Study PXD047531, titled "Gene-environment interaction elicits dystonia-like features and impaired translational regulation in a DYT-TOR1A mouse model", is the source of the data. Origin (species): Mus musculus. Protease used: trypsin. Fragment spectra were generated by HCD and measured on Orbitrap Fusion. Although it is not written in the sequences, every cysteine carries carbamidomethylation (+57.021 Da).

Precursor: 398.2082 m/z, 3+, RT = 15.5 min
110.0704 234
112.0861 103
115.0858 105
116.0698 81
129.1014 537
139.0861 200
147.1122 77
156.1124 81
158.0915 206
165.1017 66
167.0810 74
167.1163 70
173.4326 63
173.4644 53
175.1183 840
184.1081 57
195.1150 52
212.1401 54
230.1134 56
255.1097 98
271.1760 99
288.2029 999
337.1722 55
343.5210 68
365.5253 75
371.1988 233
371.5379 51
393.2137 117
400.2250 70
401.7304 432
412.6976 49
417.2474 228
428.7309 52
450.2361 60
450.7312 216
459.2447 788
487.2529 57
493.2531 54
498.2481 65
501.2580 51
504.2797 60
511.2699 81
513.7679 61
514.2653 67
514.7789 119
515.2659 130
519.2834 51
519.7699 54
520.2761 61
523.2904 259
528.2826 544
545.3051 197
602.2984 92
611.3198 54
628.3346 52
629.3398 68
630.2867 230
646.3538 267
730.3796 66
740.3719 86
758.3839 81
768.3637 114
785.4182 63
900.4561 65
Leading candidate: M(+15.99)KDRTQELR 0.99
Modified residues: oxidation on M1; Elemental formula: C47H85N17O17S; Precursor mass error: -0.2 ppm; Bond coverage: 8 of 8; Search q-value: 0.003; Order not shown by the fragments: none
Fragment ions: y2 288.20, y1 175.12, y7^2+ 459.24, y4-17 528.28, y6^2+ 401.73, y5 646.35, y8^2+ 523.29, y3 417.25, y7-17^2+ 450.73, y1-17 158.09, y4 545.31, y8-17^2+ 514.78, y6-17^2+ 393.21, immonium R-17 112.09, y2-17 271.18, y3-17 400.23, y7-17 900.46, y6-17 785.42, y7-18^2+ 450.24, internal TQ 230.11, b2-64 212.14, y5-18 628.33